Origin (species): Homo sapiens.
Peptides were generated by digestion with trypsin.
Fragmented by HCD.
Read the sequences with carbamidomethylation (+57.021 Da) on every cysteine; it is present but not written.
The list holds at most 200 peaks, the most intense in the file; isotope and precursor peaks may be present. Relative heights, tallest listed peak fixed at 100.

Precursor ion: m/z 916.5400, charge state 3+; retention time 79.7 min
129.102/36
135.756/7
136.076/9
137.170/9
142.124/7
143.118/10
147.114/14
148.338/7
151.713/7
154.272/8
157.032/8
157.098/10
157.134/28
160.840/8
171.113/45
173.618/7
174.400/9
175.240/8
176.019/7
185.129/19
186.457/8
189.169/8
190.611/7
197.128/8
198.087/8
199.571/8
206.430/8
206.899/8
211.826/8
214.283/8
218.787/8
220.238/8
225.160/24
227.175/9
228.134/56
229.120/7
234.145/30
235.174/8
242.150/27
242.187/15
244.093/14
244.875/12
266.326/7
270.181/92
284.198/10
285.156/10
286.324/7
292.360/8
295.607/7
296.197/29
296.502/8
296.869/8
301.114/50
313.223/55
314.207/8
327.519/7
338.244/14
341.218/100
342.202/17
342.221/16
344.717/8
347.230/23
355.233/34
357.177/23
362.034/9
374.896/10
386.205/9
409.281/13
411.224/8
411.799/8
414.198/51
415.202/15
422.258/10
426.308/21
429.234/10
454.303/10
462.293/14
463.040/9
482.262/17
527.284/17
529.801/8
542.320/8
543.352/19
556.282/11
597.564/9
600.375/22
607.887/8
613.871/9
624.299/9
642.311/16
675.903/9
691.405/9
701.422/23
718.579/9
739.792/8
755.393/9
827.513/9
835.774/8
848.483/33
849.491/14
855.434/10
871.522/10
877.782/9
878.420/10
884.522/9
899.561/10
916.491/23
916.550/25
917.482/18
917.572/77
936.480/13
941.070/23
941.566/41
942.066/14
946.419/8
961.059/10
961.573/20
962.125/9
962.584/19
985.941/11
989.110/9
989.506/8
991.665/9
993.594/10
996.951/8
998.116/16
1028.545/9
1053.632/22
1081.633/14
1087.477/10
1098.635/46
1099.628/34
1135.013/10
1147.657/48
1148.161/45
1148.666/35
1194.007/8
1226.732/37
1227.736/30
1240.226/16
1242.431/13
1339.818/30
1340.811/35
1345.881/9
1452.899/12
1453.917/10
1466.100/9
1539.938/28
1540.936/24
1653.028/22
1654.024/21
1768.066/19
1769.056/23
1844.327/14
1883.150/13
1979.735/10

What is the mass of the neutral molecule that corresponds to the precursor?
(m/z − 1.00728) × 3 = 2746.598 Da.

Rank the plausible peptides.
1) IGVAIGDQILDLSIIKHLFTGPVLSK	confident

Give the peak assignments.
* 129.102 = y1-H2O
* 143.118 = a2
* 147.114 = y1
* 157.098 = GV internal
* 157.134 = AI-CO internal
* 171.113 = b2
* 185.129 = AI internal
* 197.128 = PV internal
* 227.175 = IL internal
* 228.134 = GVA internal
* 229.120 = LD internal
* 234.145 = y2
* 242.150 = QI internal
* 242.187 = a3
* 244.093 = DQ internal
* 270.181 = b3
* 284.198 = VAI internal
* 296.197 = LSI-H2O internal
* 301.114 = GDQ internal
* 313.223 = a4
* 314.207 = LSI internal
* 341.218 = b4
* 342.202 = ILD internal
* 342.221 = b4 isotope
* 347.230 = y3
* 355.233 = QIL internal
* 357.177 = DQI internal
* 414.198 = IGDQ internal
* 415.202 = IGDQ internal isotope
* 426.308 = a5
* 429.234 = LDLS internal
* 454.303 = b5
* 543.352 = y5
* 600.375 = y6
* 613.871 = y11^2
* 701.422 = y7
* 848.483 = y8
* 849.491 = y8 isotope
* 884.522 = y16^2
* 916.550 = parent^3
* 941.070 = y17^2
* 941.566 = b18-H2O^2
* 942.066 = b18-H2O^2 isotope
* 961.573 = y9
* 962.584 = y9 isotope
* 989.110 = y18-NH3^2
* 1098.635 = y10
* 1147.657 = y21^2
* 1148.161 = y21^2 isotope
* 1148.666 = y21^2 2nd isotope
* 1226.732 = y11
* 1227.736 = y11 isotope
* 1339.818 = y12
* 1340.811 = y12 isotope
* 1452.899 = y13
* 1539.938 = y14
* 1540.936 = y14 isotope
* 1653.028 = y15
* 1654.024 = y15 isotope
* 1768.066 = y16
* 1769.056 = b17-H2O